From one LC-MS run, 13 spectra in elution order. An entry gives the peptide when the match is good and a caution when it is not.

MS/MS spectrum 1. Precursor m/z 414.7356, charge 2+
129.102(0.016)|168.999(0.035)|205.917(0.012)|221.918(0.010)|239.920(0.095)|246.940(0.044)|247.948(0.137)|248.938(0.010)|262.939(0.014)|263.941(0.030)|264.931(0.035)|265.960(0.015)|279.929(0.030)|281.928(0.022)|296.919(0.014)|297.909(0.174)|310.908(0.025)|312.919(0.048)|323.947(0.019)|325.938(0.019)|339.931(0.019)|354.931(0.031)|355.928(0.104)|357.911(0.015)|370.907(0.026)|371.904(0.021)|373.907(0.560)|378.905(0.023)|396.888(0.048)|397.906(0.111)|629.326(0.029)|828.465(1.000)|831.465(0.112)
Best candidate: no confident match

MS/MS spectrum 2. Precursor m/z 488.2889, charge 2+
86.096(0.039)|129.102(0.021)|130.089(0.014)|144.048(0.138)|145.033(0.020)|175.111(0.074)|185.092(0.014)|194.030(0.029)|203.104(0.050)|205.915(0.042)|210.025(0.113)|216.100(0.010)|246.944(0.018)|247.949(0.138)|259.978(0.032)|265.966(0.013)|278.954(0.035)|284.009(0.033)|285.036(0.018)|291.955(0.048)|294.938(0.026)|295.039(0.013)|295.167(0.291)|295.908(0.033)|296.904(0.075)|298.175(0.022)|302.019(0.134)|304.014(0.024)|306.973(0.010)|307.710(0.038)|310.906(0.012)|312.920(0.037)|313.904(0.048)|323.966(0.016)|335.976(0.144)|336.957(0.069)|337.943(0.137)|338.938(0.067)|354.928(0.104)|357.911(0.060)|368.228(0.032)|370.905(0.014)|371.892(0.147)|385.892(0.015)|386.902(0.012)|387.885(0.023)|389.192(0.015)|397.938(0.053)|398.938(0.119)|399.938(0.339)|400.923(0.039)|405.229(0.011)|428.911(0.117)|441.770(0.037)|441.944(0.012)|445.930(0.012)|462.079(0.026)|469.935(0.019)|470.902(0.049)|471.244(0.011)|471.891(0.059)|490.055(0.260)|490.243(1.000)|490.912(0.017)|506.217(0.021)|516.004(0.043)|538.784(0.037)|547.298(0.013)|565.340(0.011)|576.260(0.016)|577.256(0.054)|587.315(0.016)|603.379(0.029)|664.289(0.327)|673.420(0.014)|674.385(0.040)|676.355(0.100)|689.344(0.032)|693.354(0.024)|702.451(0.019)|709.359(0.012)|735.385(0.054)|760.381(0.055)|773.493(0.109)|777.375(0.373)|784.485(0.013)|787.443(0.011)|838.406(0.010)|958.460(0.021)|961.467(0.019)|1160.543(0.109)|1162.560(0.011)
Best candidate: no reliable match

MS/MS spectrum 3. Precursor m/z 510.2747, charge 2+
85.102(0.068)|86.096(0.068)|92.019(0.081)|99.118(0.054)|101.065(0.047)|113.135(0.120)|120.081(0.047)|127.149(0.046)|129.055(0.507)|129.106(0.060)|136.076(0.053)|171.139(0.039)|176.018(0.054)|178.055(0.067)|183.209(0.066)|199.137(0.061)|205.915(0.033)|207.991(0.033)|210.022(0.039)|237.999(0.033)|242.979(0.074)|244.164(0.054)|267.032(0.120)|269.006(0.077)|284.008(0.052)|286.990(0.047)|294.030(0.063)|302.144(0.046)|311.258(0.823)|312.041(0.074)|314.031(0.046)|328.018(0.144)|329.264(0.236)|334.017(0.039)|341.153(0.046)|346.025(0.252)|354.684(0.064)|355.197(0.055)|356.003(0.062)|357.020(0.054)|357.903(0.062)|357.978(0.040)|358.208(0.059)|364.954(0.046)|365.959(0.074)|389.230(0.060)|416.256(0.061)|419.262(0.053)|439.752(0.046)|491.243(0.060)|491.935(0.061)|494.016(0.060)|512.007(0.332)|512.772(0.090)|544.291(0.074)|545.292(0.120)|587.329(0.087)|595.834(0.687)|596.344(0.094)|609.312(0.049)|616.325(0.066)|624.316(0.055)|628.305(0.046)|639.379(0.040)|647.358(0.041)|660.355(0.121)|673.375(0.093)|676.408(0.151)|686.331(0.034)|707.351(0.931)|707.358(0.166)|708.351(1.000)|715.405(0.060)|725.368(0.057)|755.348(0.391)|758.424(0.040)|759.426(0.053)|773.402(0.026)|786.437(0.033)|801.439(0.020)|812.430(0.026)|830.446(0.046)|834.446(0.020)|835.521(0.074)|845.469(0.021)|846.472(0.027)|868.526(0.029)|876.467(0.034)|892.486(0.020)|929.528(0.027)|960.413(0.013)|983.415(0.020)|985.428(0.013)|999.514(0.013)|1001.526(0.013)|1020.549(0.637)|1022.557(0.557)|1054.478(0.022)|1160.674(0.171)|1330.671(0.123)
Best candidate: no peptide assigned

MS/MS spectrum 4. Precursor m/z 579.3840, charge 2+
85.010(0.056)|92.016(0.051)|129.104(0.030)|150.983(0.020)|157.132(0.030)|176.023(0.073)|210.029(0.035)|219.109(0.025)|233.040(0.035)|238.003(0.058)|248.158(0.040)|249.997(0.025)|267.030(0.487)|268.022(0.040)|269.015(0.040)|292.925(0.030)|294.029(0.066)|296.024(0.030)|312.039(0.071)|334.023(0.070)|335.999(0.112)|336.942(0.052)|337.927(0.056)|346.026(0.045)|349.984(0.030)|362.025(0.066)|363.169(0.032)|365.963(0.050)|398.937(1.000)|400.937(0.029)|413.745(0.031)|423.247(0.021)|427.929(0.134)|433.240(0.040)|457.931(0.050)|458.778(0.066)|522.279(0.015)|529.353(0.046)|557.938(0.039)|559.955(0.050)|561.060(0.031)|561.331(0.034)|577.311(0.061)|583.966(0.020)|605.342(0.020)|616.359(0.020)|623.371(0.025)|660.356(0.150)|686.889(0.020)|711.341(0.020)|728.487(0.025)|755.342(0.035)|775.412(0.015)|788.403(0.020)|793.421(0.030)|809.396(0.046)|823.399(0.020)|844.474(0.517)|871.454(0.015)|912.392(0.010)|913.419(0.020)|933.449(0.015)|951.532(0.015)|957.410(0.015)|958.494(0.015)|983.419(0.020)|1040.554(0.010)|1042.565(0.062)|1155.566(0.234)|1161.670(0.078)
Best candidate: not identified

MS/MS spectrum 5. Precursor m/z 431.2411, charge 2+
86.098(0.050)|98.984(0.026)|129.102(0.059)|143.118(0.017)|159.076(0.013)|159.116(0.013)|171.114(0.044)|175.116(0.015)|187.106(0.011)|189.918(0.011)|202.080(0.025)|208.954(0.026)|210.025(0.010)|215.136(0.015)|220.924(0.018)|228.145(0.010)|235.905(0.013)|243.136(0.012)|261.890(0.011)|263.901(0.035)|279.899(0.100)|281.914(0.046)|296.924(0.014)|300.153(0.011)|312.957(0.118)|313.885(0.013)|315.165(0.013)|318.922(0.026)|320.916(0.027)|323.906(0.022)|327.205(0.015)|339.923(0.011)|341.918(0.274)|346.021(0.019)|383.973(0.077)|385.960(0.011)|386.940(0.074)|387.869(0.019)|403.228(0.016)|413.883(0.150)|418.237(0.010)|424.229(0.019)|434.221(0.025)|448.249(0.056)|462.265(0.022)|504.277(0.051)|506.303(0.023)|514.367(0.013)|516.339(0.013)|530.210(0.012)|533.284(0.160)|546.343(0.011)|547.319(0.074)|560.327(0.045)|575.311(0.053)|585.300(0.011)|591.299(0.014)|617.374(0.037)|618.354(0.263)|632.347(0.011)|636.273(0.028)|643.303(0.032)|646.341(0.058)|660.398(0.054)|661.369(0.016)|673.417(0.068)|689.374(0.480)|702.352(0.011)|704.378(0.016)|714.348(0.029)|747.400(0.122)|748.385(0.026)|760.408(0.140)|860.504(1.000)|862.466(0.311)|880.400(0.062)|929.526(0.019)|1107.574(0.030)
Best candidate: SNLVSSVR
P(correct): 35%
Other possibilities: other, probability 65%
Fragment annotation: immonium L/I at 86.10, y(1) at 175.12, b(2) at 202.08, b(3) at 315.17, y(4) at 448.25, y(5) at 547.32, y(6) at 660.40
Likely also present: NDKDGIAATVER/3 at m/z 430.22, with y(3) at 403.23, y(4) at 504.28, y(5) at 575.31, b(6) at 643.30

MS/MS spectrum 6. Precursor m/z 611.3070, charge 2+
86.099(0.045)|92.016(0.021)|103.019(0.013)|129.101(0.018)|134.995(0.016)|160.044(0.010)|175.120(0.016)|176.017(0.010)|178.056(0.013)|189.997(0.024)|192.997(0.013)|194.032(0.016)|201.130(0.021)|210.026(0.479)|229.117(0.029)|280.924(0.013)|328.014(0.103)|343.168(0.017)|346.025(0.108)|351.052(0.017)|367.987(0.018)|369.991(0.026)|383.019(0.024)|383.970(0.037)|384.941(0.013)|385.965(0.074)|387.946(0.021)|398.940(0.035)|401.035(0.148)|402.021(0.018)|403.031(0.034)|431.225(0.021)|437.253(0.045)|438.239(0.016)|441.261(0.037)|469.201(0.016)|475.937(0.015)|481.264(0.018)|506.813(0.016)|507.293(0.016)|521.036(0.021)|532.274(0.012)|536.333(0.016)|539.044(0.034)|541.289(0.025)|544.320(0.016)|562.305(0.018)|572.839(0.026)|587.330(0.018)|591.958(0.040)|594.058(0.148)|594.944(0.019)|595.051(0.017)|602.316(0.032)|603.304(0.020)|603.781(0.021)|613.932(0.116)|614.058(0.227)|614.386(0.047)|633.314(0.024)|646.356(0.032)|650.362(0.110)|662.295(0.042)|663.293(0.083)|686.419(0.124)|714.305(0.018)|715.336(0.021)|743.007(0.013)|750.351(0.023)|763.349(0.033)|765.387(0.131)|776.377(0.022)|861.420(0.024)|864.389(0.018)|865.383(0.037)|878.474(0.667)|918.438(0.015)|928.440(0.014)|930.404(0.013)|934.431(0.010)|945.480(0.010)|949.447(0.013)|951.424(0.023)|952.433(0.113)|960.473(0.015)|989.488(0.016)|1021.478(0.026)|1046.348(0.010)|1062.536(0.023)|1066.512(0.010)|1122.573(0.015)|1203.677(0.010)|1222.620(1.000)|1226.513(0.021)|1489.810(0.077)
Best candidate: none found

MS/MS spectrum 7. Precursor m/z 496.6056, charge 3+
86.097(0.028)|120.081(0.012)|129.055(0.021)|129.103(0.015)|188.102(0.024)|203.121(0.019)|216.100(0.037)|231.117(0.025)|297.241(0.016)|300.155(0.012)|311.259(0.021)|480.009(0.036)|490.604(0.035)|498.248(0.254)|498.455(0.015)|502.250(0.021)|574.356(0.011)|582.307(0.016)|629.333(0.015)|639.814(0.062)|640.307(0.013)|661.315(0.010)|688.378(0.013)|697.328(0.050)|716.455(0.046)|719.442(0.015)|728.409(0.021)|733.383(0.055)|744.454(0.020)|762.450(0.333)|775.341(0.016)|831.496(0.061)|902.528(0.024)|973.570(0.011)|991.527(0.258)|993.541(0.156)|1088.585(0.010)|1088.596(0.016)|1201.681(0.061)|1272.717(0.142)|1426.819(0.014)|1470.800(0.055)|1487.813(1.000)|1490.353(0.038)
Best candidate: unidentified

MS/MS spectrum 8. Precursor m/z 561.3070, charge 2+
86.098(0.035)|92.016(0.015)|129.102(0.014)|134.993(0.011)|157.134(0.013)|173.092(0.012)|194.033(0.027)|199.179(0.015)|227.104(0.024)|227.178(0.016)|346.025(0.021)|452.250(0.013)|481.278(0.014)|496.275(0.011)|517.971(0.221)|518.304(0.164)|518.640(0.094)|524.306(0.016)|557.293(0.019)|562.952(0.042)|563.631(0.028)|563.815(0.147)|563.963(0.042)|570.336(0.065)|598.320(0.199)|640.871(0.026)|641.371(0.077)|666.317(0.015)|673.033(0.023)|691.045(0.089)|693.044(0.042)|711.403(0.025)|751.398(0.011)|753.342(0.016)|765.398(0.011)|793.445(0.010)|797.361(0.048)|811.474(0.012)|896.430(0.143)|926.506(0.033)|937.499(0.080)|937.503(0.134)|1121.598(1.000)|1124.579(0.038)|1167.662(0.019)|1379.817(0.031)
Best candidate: ALPELPPEKQ
P(correct): 25%
Other possibilities: other, probability 75%
Fragment annotation: immonium L/I at 86.10, a(2) at 157.13, b(5) at 524.31, y(5) at 598.32, y(6) at 711.40, y(8) at 937.50

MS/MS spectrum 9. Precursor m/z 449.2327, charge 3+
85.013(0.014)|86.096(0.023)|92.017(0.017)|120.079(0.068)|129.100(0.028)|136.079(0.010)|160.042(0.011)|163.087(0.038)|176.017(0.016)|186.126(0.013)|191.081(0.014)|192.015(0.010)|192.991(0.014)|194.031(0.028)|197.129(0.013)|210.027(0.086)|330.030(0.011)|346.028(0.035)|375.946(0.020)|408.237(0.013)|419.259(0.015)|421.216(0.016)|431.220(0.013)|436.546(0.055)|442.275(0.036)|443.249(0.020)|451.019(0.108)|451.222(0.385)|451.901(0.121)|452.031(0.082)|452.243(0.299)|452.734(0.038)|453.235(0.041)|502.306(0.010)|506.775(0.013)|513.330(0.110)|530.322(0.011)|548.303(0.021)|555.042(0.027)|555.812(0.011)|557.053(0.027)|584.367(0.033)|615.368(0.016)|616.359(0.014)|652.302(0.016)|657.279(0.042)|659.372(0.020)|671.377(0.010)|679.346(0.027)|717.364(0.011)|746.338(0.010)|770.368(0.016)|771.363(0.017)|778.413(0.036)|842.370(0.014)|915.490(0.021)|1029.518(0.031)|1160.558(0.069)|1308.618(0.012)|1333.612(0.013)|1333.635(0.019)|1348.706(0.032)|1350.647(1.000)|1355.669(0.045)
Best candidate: none found

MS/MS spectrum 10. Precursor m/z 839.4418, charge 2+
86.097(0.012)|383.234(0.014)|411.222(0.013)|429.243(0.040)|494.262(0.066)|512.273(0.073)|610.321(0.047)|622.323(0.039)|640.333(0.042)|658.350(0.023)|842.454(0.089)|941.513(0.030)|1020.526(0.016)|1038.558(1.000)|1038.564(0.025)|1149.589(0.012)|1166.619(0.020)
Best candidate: unassigned

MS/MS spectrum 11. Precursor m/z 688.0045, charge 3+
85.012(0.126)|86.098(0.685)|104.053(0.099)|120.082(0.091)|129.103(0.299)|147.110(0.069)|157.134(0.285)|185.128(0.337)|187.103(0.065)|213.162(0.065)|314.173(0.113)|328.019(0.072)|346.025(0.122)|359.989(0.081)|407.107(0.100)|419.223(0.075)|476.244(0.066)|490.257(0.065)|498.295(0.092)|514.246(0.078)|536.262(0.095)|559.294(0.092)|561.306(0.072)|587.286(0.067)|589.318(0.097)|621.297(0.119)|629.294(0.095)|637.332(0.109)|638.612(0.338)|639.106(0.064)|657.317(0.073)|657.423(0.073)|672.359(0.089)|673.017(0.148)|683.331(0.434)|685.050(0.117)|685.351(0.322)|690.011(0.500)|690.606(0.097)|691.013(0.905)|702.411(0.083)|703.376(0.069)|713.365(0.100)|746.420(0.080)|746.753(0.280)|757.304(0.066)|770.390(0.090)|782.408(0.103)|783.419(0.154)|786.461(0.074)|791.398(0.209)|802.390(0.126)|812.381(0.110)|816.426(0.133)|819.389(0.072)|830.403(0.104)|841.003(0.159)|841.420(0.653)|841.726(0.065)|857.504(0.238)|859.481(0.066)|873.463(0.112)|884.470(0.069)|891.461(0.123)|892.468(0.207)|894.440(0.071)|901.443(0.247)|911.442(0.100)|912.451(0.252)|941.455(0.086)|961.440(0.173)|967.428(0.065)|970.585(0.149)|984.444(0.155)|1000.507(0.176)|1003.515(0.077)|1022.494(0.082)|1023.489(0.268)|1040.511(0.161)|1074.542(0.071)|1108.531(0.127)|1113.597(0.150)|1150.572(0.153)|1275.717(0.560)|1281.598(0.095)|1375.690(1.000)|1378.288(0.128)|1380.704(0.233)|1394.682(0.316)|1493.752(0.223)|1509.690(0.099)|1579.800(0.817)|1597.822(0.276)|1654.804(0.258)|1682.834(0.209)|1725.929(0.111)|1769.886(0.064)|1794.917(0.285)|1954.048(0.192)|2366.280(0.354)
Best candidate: not identified

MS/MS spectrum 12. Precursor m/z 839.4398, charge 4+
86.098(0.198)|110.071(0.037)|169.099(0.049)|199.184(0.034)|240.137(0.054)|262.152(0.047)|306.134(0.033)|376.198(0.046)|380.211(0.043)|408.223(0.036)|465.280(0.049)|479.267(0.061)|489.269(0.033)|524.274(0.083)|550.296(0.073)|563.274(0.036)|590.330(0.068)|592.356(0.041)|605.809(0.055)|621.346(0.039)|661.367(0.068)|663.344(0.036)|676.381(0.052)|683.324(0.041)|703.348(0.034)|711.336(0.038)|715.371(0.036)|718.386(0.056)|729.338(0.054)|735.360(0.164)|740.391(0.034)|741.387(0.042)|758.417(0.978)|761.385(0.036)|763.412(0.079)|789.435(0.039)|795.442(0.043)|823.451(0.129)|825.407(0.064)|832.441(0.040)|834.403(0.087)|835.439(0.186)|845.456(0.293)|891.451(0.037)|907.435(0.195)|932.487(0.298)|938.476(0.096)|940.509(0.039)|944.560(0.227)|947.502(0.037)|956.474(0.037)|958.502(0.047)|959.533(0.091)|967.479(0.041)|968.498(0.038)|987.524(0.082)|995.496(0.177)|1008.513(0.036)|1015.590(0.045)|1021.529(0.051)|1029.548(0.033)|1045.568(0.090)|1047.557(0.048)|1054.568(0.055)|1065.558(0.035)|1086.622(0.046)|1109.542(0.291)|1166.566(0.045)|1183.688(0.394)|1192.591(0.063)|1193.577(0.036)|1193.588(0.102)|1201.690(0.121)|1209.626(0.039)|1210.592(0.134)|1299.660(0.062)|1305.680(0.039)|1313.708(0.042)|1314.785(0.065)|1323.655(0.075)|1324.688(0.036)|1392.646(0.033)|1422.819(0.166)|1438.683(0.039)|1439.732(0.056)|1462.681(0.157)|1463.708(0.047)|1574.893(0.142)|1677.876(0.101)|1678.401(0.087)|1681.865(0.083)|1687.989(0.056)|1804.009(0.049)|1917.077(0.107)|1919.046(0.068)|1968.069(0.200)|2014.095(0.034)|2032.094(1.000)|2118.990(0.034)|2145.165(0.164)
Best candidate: no reliable match

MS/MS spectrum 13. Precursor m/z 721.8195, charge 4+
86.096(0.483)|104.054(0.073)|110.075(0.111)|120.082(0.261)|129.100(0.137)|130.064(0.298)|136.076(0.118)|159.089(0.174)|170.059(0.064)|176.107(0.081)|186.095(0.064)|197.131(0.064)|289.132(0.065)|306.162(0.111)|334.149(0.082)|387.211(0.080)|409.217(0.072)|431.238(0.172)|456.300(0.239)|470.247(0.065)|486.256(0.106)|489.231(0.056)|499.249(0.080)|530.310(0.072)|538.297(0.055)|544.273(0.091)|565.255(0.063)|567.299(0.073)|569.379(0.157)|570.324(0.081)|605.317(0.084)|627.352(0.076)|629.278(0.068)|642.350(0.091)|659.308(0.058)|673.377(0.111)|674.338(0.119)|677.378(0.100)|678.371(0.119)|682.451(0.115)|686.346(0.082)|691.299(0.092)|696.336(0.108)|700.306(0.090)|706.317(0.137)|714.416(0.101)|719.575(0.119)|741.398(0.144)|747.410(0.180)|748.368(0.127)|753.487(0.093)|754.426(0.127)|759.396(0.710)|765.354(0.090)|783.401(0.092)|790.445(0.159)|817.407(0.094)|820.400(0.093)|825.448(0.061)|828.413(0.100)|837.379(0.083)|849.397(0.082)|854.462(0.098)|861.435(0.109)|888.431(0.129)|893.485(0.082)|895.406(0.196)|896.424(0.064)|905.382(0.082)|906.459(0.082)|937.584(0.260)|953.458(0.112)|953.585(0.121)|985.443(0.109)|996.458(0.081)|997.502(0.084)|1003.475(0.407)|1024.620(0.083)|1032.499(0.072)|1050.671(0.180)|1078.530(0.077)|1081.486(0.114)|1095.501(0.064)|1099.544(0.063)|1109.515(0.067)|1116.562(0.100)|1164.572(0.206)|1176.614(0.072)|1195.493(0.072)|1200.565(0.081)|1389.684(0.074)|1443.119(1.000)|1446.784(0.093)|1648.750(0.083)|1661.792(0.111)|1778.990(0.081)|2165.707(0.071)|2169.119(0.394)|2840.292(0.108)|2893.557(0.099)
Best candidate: unknown

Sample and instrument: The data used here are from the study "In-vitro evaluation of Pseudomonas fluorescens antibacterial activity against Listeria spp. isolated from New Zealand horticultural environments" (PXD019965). Source species: Pseudomonas fluorescens. Pseudomonas fluorescens isolates from an apple packhouse that inhibit Listeria on solid media were profiled by whole-cell lysate proteomics to compare secretion system proteins, especially the type VI secretion system, among strains. Four strains were analysed. Enzyme used for proteolysis: trypsin. Run on TripleTOF 6600.